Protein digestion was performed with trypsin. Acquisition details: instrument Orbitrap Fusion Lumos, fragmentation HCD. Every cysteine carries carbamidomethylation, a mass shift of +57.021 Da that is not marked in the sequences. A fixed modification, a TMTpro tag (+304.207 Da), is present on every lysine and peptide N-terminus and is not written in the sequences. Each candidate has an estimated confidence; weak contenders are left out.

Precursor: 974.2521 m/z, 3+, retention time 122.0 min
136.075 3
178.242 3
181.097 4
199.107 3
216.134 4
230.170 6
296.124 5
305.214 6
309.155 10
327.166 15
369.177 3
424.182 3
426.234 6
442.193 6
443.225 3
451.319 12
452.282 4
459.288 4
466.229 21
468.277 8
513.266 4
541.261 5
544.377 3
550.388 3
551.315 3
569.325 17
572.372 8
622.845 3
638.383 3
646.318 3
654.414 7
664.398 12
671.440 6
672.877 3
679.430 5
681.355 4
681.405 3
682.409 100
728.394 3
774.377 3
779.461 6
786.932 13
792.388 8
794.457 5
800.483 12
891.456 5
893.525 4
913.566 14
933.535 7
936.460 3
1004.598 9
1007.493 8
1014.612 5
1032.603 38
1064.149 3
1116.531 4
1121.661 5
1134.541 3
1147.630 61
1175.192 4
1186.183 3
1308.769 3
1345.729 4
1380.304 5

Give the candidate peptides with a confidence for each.
PGIVELPTLEELKVDEVK
Confidence in the match: high

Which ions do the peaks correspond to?
  451.32 y1+
  550.39 y2+
  679.43 y3+
  794.46 y4+
  893.53 y5+
  1004.60 y12++
  1175.19 y15++
  459.29 b2+
  572.37 b3+
  671.44 b4+
  800.48 b5+
  913.57 b6+
  1014.61 b13++
  1064.15 b14++
  1121.66 b15++
  1186.18 b16++
  654.41 y6-H2O++
  544.38 a3+
  305.21 whole tag

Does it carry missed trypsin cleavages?
The peptide has 1, after K13.

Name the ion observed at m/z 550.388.
The peak at m/z 550.388 comes from y2+, that is, the last 2 residues (VK), charge 1+.

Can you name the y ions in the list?
y1, y2, y3, y4, y5, y12 and y15.

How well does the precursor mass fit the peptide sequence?
Calculation gives m/z 974.2524, hence an error of -0.3 ppm.